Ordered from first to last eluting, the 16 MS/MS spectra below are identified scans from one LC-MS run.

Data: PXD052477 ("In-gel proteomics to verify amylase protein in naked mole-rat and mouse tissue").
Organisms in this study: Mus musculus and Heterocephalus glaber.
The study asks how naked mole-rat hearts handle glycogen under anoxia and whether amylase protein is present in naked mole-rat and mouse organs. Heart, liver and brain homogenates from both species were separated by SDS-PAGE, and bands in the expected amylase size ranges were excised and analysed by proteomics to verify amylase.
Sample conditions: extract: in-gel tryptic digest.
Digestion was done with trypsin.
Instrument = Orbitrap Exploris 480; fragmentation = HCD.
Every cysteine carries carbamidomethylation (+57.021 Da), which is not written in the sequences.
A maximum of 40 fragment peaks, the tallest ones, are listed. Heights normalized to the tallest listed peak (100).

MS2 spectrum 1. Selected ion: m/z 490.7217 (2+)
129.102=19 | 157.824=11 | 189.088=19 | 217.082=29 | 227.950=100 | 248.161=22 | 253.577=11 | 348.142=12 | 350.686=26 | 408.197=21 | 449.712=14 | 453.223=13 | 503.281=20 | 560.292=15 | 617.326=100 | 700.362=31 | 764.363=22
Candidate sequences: {"TDM(+15.99)GGPSATK": 0.90}
Interpreted peaks: y2 at 248.161; y5 at 503.281; y7 at 617.326; y8 at 764.363; b2 at 217.082; y1-H2O at 129.102; y8-CH4SO at 700.362; a2 at 189.088

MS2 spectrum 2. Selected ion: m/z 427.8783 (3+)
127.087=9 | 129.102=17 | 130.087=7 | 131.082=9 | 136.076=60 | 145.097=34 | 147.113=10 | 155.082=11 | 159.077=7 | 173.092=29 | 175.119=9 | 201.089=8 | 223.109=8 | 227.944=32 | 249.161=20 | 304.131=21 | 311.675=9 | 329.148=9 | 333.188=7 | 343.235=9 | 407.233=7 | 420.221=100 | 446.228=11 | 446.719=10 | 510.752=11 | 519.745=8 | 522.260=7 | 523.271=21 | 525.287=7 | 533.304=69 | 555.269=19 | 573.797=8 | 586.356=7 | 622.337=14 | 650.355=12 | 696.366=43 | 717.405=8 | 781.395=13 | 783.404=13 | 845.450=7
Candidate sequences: {"ATAEQMKDIM(+15.99)K": 0.99}
Interpreted peaks: y1 at 147.113; y3 at 407.233; y4 at 522.260; y5 at 650.355; y6 at 781.395; y9²⁺ at 555.269; b2 at 173.092; y1-H2O at 129.102; y1-NH3 at 130.087; y3-CH4SO at 343.235; y5-CH4SO at 586.356; y7-CH4SO at 845.450; y7-H2O²⁺ at 446.228; y7-NH3²⁺ at 446.719; y8-H2O²⁺ at 510.752; y9-CH4SO²⁺ at 523.271; b2-H2O at 155.082; a2 at 145.097; internal-AEQ at 329.148
Looks chimeric with: ASYISSAR (2+, m/z 427.72): b2 at 159.077; y1 at 175.119; y3 at 333.188; y4 at 420.221; y5 at 533.304; y6 at 696.366; y7 at 783.404

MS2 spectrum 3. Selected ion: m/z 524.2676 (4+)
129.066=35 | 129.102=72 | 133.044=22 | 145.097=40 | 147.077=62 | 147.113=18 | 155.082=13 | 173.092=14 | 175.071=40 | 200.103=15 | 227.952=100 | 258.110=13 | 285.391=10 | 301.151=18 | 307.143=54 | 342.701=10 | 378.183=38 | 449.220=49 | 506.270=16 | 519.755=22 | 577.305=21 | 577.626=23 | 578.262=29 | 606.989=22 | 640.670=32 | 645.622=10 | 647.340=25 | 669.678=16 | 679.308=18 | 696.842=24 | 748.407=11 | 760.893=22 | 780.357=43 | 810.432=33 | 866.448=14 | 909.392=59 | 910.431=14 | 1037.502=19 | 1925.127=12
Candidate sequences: {"SSTAQVKNQLKETTEAACK": 0.99}
Protein match: Glutathione S-transferase kappa (Gstk1, A0AAX6RII6)
Location: 185-203
Interpreted peaks: y1 at 147.113; y2 at 307.143; y3 at 378.183; y4 at 449.220; y5 at 578.262; y6 at 679.308; y7 at 780.357; y8 at 909.392; y9 at 1037.502; y12²⁺ at 696.842; y13²⁺ at 760.893; y14²⁺ at 810.432; y16³⁺ at 606.989; y17³⁺ at 640.670; y18³⁺ at 669.678; b2 at 175.071; b14³⁺ at 506.270; y1-H2O at 129.102; b3-H2O at 258.110; a2 at 147.077; internal-TA-CO at 145.097; internal-TA-H2O at 155.082; internal-TA at 173.092; internal-AQ at 200.103; internal-TAQ at 301.151; imm C(cam) at 133.044

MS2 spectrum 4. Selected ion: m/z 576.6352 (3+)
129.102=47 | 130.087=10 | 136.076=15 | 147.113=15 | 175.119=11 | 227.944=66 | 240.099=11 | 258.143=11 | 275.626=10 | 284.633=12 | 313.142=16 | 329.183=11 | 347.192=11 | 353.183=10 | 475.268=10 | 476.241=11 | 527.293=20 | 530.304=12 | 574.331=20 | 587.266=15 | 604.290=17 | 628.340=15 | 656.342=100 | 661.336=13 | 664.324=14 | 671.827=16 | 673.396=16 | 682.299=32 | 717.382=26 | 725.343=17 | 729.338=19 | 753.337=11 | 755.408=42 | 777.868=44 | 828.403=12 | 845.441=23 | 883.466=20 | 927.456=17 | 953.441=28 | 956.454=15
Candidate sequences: {"LREQEVQQLQEEAK": 0.99}
Protein match: Small ribosomal subunit protein mS26 (Mrps26, G5B4S7)
Location: 152-165
Interpreted peaks: y1 at 147.113; y3 at 347.192; y4 at 476.241; y5 at 604.290; y6 at 717.382; y7 at 845.441; b4 at 527.293; b5 at 656.342; b6 at 755.408; b7 at 883.466; y1-H2O at 129.102; y1-NH3 at 130.087; y3-H2O at 329.183; y5-NH3 at 587.266; y7-NH3 at 828.403; y8-NH3 at 956.454; a5 at 628.340

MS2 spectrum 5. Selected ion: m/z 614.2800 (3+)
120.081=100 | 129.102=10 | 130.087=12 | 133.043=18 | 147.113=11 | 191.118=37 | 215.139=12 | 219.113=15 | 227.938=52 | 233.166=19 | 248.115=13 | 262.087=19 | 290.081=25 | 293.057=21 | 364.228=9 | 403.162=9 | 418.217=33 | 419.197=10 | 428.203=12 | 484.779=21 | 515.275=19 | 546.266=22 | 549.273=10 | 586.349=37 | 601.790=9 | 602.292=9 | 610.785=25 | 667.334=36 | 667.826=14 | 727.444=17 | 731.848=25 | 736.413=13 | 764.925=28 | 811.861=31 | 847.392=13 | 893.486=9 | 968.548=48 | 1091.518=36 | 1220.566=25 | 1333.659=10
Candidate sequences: {"FACELEGNSSRWQEK": 0.99}
Protein match: Indolethylamine N-methyltransferase (INMT, G5C3J7)
Location: 113-127
Interpreted peaks: y1 at 147.113; y9 at 1091.518; y9²⁺ at 546.266; y10 at 1220.566; y10²⁺ at 610.785; y11 at 1333.659; y11²⁺ at 667.334; y12²⁺ at 731.848; y13²⁺ at 811.861; y14²⁺ at 847.392; b2 at 219.113; y1-H2O at 129.102; y1-NH3 at 130.087; y10-H2O²⁺ at 601.790; a2 at 191.118; internal-CE-CO at 262.087; internal-CE at 290.081; internal-CEL at 403.162; imm F at 120.081; imm C(cam) at 133.043; y10-H2O²⁺ isotope at 602.292

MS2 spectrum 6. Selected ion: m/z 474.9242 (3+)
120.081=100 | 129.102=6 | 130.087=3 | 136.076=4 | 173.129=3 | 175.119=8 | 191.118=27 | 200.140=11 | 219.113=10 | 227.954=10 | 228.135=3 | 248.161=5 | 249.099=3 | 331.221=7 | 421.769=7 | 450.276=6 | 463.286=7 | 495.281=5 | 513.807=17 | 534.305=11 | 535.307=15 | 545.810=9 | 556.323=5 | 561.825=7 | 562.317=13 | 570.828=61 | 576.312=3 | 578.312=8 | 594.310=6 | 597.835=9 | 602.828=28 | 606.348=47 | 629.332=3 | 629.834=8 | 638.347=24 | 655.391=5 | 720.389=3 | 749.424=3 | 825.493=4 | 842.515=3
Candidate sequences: {"FANTM(+15.99)GLVIERR": 0.99}
Interpreted peaks: y1 at 175.119; y2 at 331.221; y7 at 842.515; y7²⁺ at 421.769; y8²⁺ at 495.281; y9²⁺ at 545.810; y10²⁺ at 602.828; y11²⁺ at 638.347; b2 at 219.113; y4-NH3 at 556.323; y5-NH3 at 655.391; y7-NH3 at 825.493; y8-CH4SO²⁺ at 463.286; y9-CH4SO²⁺ at 513.807; y10-CH4SO²⁺ at 570.828; y10-NH3²⁺ at 594.310; y11-CH4SO²⁺ at 606.348; y11-NH3²⁺ at 629.834; a2 at 191.118; imm F at 120.081

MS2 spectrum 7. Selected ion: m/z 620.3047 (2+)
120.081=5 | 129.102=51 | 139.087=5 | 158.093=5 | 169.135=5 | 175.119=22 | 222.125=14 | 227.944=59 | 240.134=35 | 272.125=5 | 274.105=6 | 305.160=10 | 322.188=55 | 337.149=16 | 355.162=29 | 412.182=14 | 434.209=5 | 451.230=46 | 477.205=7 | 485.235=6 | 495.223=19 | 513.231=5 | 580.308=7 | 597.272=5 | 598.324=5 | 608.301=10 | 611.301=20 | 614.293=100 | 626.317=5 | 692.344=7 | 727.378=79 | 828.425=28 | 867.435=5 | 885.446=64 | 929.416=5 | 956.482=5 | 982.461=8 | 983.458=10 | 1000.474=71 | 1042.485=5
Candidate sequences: {"(-17.03)-QKDGTLYEFR": 0.99}
Interpreted peaks: y1 at 175.119; y2 at 322.188; y3 at 451.230; y4 at 614.293; y5 at 727.378; y6 at 828.425; y7 at 885.446; y8 at 1000.474; b2 at 240.134; b3 at 355.162; b4 at 412.182; b5 at 513.231; b6 at 626.317; y1-NH3 at 158.093; y2-NH3 at 305.160; y4-NH3 at 597.272; y7-H2O at 867.435; y8-H2O at 982.461; b2-H2O at 222.125; b3-H2O at 337.149; b5-H2O at 495.223; b6-H2O at 608.301; a5 at 485.235; parent-H2O²⁺ at 611.301; internal-DGT at 274.105; imm F at 120.081; y8-H2O isotope at 983.458

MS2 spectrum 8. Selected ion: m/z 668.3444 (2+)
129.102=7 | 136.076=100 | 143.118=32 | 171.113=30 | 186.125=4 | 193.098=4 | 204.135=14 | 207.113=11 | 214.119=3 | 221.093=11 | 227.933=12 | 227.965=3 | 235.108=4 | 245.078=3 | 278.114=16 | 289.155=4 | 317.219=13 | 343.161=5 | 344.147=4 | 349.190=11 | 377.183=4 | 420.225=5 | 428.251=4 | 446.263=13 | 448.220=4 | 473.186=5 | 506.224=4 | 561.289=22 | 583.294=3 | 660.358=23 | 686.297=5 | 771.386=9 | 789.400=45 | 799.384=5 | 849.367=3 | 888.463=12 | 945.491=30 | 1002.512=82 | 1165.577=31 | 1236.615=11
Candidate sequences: {"VAYGGVEVDELGK": 0.99}
Interpreted peaks: y2 at 204.135; y3 at 317.219; y4 at 446.263; y5 at 561.289; y6 at 660.358; y7 at 789.400; y8 at 888.463; y9 at 945.491; y10 at 1002.512; y11 at 1165.577; y11²⁺ at 583.294; y12 at 1236.615; b2 at 171.113; b5 at 448.220; y1-H2O at 129.102; y2-H2O at 186.125; y4-H2O at 428.251; y7-H2O at 771.386; a2 at 143.118; a5 at 420.225; internal-YG-CO at 193.098; internal-AY-CO at 207.113; internal-GGV at 214.119; internal-YG at 221.093; internal-AY at 235.108; internal-DE at 245.078; internal-YGG at 278.114; internal-GGVE at 343.161; internal-EVD at 344.147; internal-YGGV at 377.183; internal-EVDE at 473.186; imm Y at 136.076

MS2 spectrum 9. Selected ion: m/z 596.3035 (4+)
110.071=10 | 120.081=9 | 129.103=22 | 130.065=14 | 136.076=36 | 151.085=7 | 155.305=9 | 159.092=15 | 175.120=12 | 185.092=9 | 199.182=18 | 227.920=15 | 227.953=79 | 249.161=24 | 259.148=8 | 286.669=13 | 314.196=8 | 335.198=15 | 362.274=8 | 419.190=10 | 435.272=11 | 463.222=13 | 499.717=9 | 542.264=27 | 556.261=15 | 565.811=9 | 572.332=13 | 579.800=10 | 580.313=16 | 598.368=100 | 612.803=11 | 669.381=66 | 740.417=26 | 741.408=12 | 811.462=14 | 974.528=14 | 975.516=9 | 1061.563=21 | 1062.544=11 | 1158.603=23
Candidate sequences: {"LYQHVHM(+15.99)WLPSYAAPHFIR": 0.99}
Protein match: long-chain-fatty-acid--CoA ligase (Slc27a5, G5B3G7)
Location: 612-630
Interpreted peaks: y1 at 175.120; y3 at 435.272; y4 at 572.332; y4²⁺ at 286.669; y5 at 669.381; y5²⁺ at 335.198; y6 at 740.417; y7 at 811.462; y8 at 974.528; y9 at 1061.563; y10 at 1158.603; y10²⁺ at 579.800; b4 at 542.264; b7²⁺ at 463.222; b8²⁺ at 556.261; b9²⁺ at 612.803; b2-H2O at 259.148; a2 at 249.161; internal-PS at 185.092; internal-PSYA at 419.190; imm H at 110.071; imm F at 120.081; imm Y at 136.076; imm W at 159.092

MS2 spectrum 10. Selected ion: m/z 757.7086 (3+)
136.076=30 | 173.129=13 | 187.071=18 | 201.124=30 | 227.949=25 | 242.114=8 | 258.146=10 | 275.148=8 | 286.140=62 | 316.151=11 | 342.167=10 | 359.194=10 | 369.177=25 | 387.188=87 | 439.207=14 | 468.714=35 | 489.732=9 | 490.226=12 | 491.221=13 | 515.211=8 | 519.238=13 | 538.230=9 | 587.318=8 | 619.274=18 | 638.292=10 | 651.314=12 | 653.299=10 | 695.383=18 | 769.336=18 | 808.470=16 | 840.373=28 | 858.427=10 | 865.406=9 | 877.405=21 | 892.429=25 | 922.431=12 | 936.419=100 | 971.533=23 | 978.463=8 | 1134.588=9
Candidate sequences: {"GVLRPGDIYYNTGDVLTM(+15.99)DR": 0.90}
Protein match: long-chain-fatty-acid--CoA ligase (Slc27a5, G5B3G7)
Location: 522-541
Interpreted peaks: y4 at 538.230; y5 at 651.314; y7 at 865.406; y8 at 922.431; b7 at 695.383; b8 at 808.470; b9 at 971.533; b10 at 1134.588; y5-CH4SO at 587.318; y8-CH4SO at 858.427; imm Y at 136.076

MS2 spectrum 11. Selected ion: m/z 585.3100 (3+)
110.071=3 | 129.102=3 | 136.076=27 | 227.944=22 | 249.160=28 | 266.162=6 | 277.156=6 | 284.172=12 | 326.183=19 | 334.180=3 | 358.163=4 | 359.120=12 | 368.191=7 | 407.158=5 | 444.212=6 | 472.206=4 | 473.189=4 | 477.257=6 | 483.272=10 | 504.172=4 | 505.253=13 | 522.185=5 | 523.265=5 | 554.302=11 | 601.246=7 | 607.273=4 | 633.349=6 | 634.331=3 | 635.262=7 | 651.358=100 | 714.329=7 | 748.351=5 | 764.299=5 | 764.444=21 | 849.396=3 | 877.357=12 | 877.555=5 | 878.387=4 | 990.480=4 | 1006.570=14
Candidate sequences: {"IYGADDIELLPAAQHK": 0.99}
Interpreted peaks: y2 at 284.172; y4 at 483.272; y5 at 554.302; y6 at 651.358; y6²⁺ at 326.183; y7 at 764.444; y9 at 1006.570; b2 at 277.156; b3 at 334.180; b6 at 635.262; b7 at 748.351; b9 at 990.480; y1-H2O at 129.102; y2-H2O at 266.162; y6-NH3 at 634.331; a2 at 249.160; a6 at 607.273; internal-DIE at 358.163; internal-GADD at 359.120; internal-PAAQ at 368.191; internal-YGAD at 407.158; internal-DDIE at 473.189; internal-PAAQH at 505.253; imm H at 110.071; imm Y at 136.076

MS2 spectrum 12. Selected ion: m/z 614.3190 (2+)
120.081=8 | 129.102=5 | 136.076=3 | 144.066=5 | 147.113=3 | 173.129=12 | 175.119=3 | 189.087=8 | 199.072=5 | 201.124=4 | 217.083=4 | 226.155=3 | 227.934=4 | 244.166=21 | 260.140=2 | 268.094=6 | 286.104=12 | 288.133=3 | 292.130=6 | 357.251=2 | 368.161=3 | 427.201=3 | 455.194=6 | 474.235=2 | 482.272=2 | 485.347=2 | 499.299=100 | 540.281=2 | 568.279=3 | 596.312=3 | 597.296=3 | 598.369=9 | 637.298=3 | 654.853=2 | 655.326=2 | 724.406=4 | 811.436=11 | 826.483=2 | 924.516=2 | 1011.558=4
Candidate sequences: {"DTSLSGFYIPK": 0.99}
Protein match: Cytochrome P450 1A (GW7_12191, G5BEE9)
Location: 384-394
Interpreted peaks: y1 at 147.113; y2 at 244.166; y3 at 357.251; y6 at 724.406; y7 at 811.436; y8 at 924.516; y9 at 1011.558; b2 at 217.083; y1-H2O at 129.102; y2-H2O at 226.155; b2-H2O at 199.072; b3-H2O at 286.104; a2 at 189.087; internal-SGF at 292.130; internal-GFY at 368.161; internal-SGFY at 455.194; imm F at 120.081; imm Y at 136.076

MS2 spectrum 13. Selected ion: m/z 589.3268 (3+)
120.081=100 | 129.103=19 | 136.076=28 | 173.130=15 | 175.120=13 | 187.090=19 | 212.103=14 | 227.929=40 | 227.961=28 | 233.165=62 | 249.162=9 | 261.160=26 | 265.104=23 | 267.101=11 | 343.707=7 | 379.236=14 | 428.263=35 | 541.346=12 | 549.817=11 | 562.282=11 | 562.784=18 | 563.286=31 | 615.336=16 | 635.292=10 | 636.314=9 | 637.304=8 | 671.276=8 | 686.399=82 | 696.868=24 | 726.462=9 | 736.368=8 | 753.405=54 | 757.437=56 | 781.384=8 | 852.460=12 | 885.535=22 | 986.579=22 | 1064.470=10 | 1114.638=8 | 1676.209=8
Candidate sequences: {"FLLYDQTKAPPFVAR": 0.99}
Interpreted peaks: y1 at 175.120; y6 at 686.399; y6²⁺ at 343.707; y7 at 757.437; y8 at 885.535; y9 at 986.579; y10 at 1114.638; y11²⁺ at 615.336; y12²⁺ at 696.868; y13²⁺ at 753.405; b2 at 261.160; a2 at 233.165; imm F at 120.081; imm Y at 136.076

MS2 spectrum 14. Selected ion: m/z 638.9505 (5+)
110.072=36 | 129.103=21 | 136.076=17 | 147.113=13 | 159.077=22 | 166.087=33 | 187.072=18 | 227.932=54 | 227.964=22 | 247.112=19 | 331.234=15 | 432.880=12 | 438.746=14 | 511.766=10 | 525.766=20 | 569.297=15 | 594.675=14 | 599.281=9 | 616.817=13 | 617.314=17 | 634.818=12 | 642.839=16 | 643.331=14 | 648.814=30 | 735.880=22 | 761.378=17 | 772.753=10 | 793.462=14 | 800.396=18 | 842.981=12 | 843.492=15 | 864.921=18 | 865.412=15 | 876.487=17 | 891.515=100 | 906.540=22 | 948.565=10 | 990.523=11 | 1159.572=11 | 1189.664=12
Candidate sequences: {"VM(+15.99)IGEKIDEQHLPTLDRPIIPADYVAIK": 0.90}
Protein match: Carbamoyl-phosphate synthase [ammonia], mitochondrial (CPS1, A0A0P6J923)
Location: 1283-1310
Interpreted peaks: y1 at 147.113; y3 at 331.234; y8 at 876.487; y8²⁺ at 438.746; y15²⁺ at 842.981; y16²⁺ at 891.515; y16³⁺ at 594.675; b2 at 247.112; b10 at 1159.572; b11²⁺ at 648.814; b11³⁺ at 432.880; y1-H2O at 129.103; imm H at 110.072; imm Y at 136.076

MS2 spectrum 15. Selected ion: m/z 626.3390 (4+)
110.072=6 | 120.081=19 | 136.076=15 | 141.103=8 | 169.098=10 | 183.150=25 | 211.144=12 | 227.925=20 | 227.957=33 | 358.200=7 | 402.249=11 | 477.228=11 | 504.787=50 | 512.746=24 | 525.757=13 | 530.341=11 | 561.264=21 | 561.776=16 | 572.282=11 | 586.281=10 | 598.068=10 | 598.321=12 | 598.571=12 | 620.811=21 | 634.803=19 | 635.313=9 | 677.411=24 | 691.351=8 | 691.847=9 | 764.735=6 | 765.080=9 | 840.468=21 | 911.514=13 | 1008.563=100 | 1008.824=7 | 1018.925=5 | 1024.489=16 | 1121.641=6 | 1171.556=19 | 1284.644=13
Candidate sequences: {"LPPALQAHYGDAFLPAYFKVQR": 0.90}
Protein match: 11-cis retinol dehydrogenase (Rdh5, G5BBA6)
Location: 229-250
Interpreted peaks: y3 at 402.249; y4 at 530.341; y5 at 677.411; y6 at 840.468; y7 at 911.514; y8 at 1008.563; y8²⁺ at 504.787; y9 at 1121.641; y20³⁺ at 764.735; y21⁴⁺ at 598.068; b2 at 211.144; b13²⁺ at 691.351; a2 at 183.150; internal-PA-CO at 141.103; internal-PA at 169.098; imm H at 110.072; imm F at 120.081; imm Y at 136.076; y21⁴⁺ isotope at 598.321; y21⁴⁺ 2nd isotope at 598.571; b13²⁺ isotope at 691.847

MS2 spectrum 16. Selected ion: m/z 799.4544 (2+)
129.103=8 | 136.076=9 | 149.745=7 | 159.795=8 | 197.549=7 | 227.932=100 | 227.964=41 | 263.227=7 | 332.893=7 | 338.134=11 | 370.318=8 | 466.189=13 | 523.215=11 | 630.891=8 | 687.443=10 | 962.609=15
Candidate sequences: {"(-17.03)-QPEAGGIFKITGLGVK": 0.90}
Protein match: Regucalcin (Rgn, A0AAX6QAM2)
Location: 277-292
Interpreted peaks: y7 at 687.443; y9 at 962.609; y13²⁺ at 630.891; b3 at 338.134; b5 at 466.189; b6 at 523.215; y1-H2O at 129.103